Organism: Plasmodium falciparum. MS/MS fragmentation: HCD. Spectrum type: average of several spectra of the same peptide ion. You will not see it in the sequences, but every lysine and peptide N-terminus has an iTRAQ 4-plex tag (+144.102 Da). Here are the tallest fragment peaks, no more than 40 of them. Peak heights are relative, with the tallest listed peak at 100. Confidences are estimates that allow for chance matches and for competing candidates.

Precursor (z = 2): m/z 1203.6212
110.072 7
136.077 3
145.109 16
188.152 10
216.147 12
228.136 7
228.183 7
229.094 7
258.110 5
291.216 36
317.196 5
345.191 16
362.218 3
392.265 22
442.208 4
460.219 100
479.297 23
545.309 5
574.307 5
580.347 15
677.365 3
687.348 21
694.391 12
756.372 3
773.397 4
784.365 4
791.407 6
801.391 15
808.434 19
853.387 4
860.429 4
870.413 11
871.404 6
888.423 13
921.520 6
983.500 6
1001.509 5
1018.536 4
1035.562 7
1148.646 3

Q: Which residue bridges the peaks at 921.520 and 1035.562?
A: Measured gap 114.042 versus residue mass 114.043: a match to asparagine (N).

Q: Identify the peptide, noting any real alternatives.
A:
  AEDLNNSIQELNINNTSTK [almost certain, 99%]

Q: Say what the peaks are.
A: tag ion = 145.11 | a1 = 188.15 | b1 = 216.15 | int. LN = 228.14 | int. NN = 229.09 | int. QE = 258.11 | y1 = 291.22 | a2 = 317.20 | b2 = 345.19 | y2 = 392.27 | b3-H2O = 442.21 | b3 = 460.22 | y3 = 479.30 | y4 = 580.35 | y5-NH3 = 677.37 | b5 = 687.35 | y5 = 694.39 | a6 = 773.40 | b6-NH3 = 784.37 | y6-NH3 = 791.41 | b6 = 801.39 | y6 = 808.43 | a7 = 860.43 | b7-H2O = 870.41 | b7-NH3 = 871.40 | b7 = 888.42 | y7 = 921.52 | b8-H2O = 983.50 | b8 = 1001.51 | y8-NH3 = 1018.54 | y8 = 1035.56 | y9 = 1148.65